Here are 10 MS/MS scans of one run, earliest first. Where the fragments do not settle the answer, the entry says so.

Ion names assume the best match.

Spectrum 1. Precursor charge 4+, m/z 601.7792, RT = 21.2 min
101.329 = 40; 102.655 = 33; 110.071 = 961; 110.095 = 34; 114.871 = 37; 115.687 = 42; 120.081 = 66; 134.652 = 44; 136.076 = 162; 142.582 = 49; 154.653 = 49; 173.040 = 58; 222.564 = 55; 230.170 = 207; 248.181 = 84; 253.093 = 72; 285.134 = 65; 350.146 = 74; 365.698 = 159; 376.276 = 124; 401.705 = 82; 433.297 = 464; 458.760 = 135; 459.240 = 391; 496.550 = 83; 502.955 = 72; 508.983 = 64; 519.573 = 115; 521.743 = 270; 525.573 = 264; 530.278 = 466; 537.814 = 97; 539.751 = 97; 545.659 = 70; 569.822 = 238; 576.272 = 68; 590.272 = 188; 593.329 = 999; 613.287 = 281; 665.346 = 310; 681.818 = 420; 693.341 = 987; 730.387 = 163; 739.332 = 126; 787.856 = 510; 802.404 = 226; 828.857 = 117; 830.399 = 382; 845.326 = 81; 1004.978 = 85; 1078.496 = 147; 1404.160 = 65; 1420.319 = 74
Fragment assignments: {"y1": 376.276, "y2": 433.297, "y3": 593.329, "y4": 730.387, "y4^2+": 365.698, "y7": 1078.496, "y7^2+": 539.751, "y8^2+": 613.287, "y9^2+": 681.818, "y10^2+": 739.332, "y11^2+": 787.856, "y11^3+": 525.573, "b2": 459.240, "b3": 530.278, "b4": 693.341, "b5": 830.399, "b7^2+": 521.743, "b8^2+": 590.272, "b12-18^2+": 828.857, "a4": 665.346, "a5": 802.404, "internal DH": 253.093, "internal HF": 285.134, "internal HPD": 350.146, "immonium H": 110.071, "immonium F": 120.081, "immonium Y": 136.076, "intact tag": 230.170}
Possible identities:
#1 [+229.1629]-NDAYHPDHFSC[+57.0215]THC[+57.0215]GK[+229.1629] | high
PTMs: a TMT 6/10/11-plex tag on the N-terminus, carbamidomethylation on C11, carbamidomethylation on C14 and a TMT 6/10/11-plex tag on K16; Chemical formula: C97[13C]8H152N28[15N]2O31S2

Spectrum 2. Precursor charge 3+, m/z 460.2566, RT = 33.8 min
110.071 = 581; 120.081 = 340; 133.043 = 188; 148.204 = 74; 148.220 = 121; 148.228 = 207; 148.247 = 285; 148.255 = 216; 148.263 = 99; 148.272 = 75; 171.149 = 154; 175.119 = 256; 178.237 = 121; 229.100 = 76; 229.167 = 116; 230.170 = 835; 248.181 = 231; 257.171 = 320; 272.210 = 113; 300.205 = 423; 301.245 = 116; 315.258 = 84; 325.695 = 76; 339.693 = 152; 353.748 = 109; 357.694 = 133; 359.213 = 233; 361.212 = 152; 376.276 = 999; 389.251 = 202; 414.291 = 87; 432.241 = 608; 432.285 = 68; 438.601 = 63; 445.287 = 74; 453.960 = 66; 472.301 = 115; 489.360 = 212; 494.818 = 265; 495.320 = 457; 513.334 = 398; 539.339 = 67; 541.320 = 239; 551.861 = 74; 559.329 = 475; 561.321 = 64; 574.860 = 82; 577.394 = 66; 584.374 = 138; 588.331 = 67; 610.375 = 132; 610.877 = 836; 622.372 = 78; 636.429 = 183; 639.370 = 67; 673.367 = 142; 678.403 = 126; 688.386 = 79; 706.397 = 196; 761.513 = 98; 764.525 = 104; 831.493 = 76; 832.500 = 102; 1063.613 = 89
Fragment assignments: {"y1": 376.276, "y2": 513.334, "y2^2+": 257.171, "y3": 673.367, "b1": 359.213, "b2": 472.301, "b3": 559.329, "b4": 706.397, "b3-18": 541.320, "b4-18": 688.386, "a4": 678.403, "immonium H": 110.071, "immonium F": 120.081, "immonium C(cam)": 133.043, "intact tag": 230.170}
Possible identities:
#1 [+229.1629]-EISFC[+57.0215]HK[+229.1629] | high
PTMs: a TMT 6/10/11-plex tag on the N-terminus, carbamidomethylation on C5 and a TMT 6/10/11-plex tag on K7; Chemical formula: C56[13C]8H101N13[15N]2O16S

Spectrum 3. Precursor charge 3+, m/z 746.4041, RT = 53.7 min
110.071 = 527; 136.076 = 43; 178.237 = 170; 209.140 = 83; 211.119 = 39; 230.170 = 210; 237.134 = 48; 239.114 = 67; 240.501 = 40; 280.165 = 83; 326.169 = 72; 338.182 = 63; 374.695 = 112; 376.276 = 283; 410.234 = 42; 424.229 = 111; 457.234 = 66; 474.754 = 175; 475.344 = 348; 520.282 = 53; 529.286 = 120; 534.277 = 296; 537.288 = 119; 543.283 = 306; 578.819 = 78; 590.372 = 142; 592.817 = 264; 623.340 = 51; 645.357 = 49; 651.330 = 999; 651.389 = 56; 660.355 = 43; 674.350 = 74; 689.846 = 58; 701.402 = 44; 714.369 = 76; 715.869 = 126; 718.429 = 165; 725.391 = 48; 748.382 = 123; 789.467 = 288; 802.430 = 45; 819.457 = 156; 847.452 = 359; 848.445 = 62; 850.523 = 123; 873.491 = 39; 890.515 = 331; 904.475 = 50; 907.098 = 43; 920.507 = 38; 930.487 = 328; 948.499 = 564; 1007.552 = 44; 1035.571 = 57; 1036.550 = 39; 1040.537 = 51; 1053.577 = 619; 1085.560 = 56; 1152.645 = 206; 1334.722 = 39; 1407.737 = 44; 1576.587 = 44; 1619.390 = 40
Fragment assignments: {"y1": 376.276, "y2": 475.344, "y3": 590.372, "y4": 718.429, "y5": 789.467, "y6": 890.515, "y7": 1053.577, "y8": 1152.645, "y9^2+": 645.357, "b3": 537.288, "b4": 651.330, "b5": 748.382, "b6": 847.452, "b7": 948.499, "b8": 1085.560, "b8^2+": 543.283, "b9^2+": 592.817, "b10^2+": 674.350, "y4-17": 701.402, "y6-17": 873.491, "y7-18": 1035.571, "y7-17": 1036.550, "b7-18": 930.487, "b8-18^2+": 534.277, "b11-18^2+": 715.869, "a4": 623.340, "a6": 819.457, "a7": 920.507, "internal HV-28": 209.140, "internal TH-28": 211.119, "internal HV": 237.134, "internal TH": 239.114, "internal VTH": 338.182, "immonium H": 110.071, "immonium Y": 136.076, "intact tag": 230.170}
Possible identities:
#1 [+229.1629]-GSYNPVTHVYTAQDVK[+229.1629] | high
PTMs: a TMT 6/10/11-plex tag on the N-terminus and a TMT 6/10/11-plex tag on K16; Chemical formula: C95[13C]8H159N23[15N]2O30

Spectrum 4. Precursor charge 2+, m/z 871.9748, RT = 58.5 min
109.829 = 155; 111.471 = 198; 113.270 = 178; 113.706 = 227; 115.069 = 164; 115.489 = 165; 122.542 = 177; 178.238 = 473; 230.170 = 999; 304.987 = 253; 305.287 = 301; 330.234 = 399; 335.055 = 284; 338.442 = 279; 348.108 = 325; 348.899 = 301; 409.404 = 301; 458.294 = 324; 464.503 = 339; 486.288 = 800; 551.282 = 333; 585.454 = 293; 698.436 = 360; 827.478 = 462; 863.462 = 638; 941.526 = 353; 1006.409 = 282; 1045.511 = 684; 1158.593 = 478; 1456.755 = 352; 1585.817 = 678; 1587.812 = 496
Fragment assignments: {"y9": 1045.511, "y10": 1158.593, "y13": 1456.755, "b3": 486.288, "b5": 698.436, "b6": 827.478, "b7": 941.526, "a2": 330.234, "a3": 458.294, "precursor-17^2+": 863.462, "intact tag": 230.170}
Possible identities:
#1 [+229.1629]-GAQVIENC[+57.0215]PVTGIR | fairly high
PTMs: a TMT 6/10/11-plex tag on the N-terminus and carbamidomethylation on C8; Chemical formula: C71[13C]4H128N21[15N]O23S

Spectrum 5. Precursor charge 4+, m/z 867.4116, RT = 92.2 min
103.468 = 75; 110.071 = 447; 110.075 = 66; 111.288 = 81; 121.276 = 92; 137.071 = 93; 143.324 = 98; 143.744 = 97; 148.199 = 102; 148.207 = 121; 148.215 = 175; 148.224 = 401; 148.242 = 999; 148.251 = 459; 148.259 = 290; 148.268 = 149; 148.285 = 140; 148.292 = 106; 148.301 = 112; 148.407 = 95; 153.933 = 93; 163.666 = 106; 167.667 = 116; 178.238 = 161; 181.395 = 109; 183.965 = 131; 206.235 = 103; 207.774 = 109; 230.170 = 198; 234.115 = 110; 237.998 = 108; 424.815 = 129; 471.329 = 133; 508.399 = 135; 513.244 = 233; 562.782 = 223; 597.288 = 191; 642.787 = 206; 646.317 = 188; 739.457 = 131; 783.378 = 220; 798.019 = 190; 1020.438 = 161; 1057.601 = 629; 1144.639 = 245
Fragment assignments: {"y9": 1057.601, "y10": 1144.639, "b5": 646.317, "b6": 783.378, "b9^2+": 513.244, "b10^2+": 562.782, "b11^2+": 642.787, "b19-18^2+": 1020.438, "immonium H": 110.071, "intact tag": 230.170}
Possible identities:
#1 [+229.1629]-GAGAC[+57.0215]HGQGVC[+57.0215]PC[+57.0215]SGDGVTQHSPPLLFDLSR | low

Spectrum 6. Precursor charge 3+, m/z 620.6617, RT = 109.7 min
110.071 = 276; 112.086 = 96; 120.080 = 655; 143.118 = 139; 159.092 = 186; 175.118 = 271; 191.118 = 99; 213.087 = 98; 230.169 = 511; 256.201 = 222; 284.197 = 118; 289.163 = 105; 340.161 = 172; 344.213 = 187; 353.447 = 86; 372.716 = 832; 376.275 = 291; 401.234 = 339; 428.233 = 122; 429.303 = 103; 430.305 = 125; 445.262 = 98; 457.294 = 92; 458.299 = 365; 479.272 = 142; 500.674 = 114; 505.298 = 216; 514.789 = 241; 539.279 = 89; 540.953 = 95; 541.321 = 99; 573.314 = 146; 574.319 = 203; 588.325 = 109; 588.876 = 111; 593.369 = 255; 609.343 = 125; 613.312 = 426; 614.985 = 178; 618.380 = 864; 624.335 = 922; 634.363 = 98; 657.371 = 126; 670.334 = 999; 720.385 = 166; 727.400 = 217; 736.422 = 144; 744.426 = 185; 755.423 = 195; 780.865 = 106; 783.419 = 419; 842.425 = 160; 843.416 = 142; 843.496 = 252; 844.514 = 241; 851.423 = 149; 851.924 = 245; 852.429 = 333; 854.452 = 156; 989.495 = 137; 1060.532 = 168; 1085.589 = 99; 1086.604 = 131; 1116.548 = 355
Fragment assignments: {"y1": 175.118, "y3": 445.262, "y5": 744.426, "y5^2+": 372.716, "y8^2+": 539.279, "y10^2+": 624.335, "b2": 401.234, "b4": 613.312, "b5": 670.334, "b6": 783.419, "b7": 854.452, "b9": 1116.548, "y3-17": 428.233, "y4-17": 541.321, "y5-17": 727.400, "y6-17": 842.425, "y7-17": 989.495, "y8-17": 1060.532, "a6": 755.423, "precursor-17^3+": 614.985, "internal PD": 213.087, "immonium R-17": 112.086, "immonium F": 120.080, "immonium W": 159.092, "intact tag": 230.169}
Possible identities:
#1 [+229.1629]-GNPDGIAFDWINRR | high
PTMs: a TMT 6/10/11-plex tag on the N-terminus; Chemical formula: C80[13C]4H127N24[15N]O23

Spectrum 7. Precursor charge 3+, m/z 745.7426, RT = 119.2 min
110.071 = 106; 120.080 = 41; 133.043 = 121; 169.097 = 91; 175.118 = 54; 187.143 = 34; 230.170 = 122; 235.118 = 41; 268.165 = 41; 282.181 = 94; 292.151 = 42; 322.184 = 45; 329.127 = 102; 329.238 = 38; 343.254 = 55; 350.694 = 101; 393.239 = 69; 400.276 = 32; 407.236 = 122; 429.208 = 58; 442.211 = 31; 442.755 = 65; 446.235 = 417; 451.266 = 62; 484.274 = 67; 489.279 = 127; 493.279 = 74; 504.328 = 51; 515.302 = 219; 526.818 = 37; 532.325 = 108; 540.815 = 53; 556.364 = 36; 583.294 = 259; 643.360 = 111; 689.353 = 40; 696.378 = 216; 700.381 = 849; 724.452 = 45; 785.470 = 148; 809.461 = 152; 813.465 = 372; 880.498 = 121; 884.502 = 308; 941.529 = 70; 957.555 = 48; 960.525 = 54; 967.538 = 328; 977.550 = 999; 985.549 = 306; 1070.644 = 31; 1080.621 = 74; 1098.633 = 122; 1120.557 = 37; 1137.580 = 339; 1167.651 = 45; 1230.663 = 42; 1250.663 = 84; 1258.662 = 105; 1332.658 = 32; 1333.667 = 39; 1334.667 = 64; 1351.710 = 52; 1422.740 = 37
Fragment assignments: {"y1": 175.118, "y4": 446.235, "y5": 583.294, "y5^2+": 292.151, "y6": 696.378, "y7": 809.461, "y8": 880.498, "y9": 977.550, "y9^2+": 489.279, "y10": 1137.580, "y11": 1250.663, "y12": 1351.710, "y13": 1422.740, "b1": 343.254, "b2": 400.276, "b3": 515.302, "b4": 643.360, "b5": 700.381, "b6": 813.465, "b7": 884.502, "b8": 985.549, "b9": 1098.633, "b10": 1258.662, "y4-17": 429.208, "y9-17": 960.525, "y10-17": 1120.557, "b8-18": 967.538, "b9-18": 1080.621, "a6": 785.470, "a8": 957.555, "a9": 1070.644, "a10": 1230.663, "internal PA": 169.097, "internal HP": 235.118, "internal PAL": 282.181, "internal C[+57.0215]PA": 329.127, "internal LC[+57.0215]PA": 442.211, "internal PALLH": 532.325, "immonium H": 110.071, "immonium C(cam)": 133.043, "intact tag": 230.170}
Possible identities:
#1 [+229.1629]-LGDQGIATLC[+57.0215]PALLHPSSR | high
PTMs: a TMT 6/10/11-plex tag on the N-terminus and carbamidomethylation on C10; Chemical formula: C94[13C]4H164N27[15N]O29S

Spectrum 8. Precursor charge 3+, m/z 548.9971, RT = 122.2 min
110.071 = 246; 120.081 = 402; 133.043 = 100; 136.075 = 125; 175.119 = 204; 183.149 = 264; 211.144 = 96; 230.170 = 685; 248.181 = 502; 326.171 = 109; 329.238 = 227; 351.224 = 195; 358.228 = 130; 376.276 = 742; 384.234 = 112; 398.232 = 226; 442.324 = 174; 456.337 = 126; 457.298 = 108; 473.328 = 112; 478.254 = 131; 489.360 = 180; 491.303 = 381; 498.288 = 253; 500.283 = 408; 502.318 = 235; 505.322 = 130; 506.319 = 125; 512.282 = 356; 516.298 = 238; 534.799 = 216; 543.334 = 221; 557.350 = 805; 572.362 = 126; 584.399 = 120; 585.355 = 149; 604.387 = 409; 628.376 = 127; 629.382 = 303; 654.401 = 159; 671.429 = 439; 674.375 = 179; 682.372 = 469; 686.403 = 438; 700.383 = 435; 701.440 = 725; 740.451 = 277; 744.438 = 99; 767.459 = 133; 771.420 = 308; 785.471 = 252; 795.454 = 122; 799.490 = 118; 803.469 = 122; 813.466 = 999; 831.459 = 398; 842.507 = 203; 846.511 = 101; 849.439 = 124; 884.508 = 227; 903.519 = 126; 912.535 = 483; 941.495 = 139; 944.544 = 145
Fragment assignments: {"y1": 376.276, "y2": 491.303, "y3": 604.387, "y4": 701.440, "y4^2+": 351.224, "b1": 329.238, "b2": 457.298, "b4": 671.429, "b5": 831.459, "b6": 944.544, "b4-17": 654.401, "a5": 803.469, "internal PLD": 326.171, "immonium C(cam)": 133.043, "intact tag": 230.170}
Possible identities:
#1 [+229.1629]-VQTLC[+57.0215]LPLDK[+229.1629] | high
PTMs: a TMT 6/10/11-plex tag on the N-terminus, carbamidomethylation on C5 and a TMT 6/10/11-plex tag on K10; Chemical formula: C68[13C]8H131N15[15N]2O20S

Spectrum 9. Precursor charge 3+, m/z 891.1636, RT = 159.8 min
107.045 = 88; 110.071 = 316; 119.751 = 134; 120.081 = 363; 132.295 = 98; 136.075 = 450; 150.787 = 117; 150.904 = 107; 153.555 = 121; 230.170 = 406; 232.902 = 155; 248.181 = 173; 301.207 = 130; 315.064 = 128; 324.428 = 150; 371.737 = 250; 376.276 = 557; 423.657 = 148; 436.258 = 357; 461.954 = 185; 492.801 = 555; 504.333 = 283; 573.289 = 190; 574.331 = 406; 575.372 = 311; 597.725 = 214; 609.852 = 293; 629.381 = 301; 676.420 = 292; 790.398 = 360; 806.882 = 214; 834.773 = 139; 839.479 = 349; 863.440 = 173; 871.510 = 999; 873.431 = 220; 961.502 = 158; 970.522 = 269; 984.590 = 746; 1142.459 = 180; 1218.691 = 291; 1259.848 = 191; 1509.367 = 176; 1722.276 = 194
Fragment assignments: {"y1": 376.276, "y2": 504.333, "y3": 575.372, "y4": 676.420, "y5": 839.479, "y6": 970.522, "b4": 629.381, "b6": 871.510, "b7": 984.590, "b9": 1218.691, "immonium Y": 136.075, "intact tag": 230.170}
Possible identities:
#1 [+229.1629]-GTQLLEIYALEIQMYTAQK[+229.1629] | high
PTMs: a TMT 6/10/11-plex tag on the N-terminus and a TMT 6/10/11-plex tag on K19; Chemical formula: C116[13C]8H201N25[15N]2O35S

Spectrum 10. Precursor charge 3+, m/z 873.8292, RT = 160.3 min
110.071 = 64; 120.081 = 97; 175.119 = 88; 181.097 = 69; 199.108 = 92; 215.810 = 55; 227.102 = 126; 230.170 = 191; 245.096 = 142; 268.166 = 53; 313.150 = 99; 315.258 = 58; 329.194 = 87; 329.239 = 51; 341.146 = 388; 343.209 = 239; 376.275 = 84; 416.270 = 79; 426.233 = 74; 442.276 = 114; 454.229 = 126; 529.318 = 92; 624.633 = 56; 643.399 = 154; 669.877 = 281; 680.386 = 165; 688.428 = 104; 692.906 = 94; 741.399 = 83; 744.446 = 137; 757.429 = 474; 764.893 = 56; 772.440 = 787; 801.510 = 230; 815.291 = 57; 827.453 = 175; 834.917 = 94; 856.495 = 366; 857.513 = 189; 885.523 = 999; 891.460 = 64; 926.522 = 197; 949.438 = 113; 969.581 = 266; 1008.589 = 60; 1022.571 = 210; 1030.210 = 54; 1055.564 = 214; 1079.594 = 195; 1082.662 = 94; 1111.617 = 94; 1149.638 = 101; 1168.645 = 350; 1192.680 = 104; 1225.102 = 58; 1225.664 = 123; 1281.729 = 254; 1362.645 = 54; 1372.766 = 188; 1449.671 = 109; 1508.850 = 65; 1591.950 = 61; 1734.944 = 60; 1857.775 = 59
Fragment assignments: {"y1": 175.119, "y3": 329.194, "y7": 741.399, "y10": 1022.571, "y11": 1079.594, "y12": 1192.680, "b3": 529.318, "b5": 757.429, "b6": 856.495, "b7": 969.581, "b8": 1082.662, "y14-64": 1372.766, "internal LGP": 268.166, "intact tag": 230.170}
Possible identities:
#1 [+229.1629]-ALDLDVLLTPM[+15.9949]LGPALNLNAPGR | high
PTMs: a TMT 6/10/11-plex tag on the N-terminus and oxidation on M11; Chemical formula: C114[13C]4H200N29[15N]O34S

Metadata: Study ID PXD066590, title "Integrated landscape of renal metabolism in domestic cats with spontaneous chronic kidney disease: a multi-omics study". The sample analysed here came from Felis catus. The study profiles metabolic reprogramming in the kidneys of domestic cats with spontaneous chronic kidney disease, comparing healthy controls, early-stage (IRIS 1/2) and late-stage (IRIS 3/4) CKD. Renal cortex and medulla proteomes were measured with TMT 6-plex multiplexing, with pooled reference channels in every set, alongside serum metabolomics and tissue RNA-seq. Conditions of this sample: material: kidney medulla. Digestion protease: trypsin. For these measurements the instrument was Orbitrap Fusion Lumos.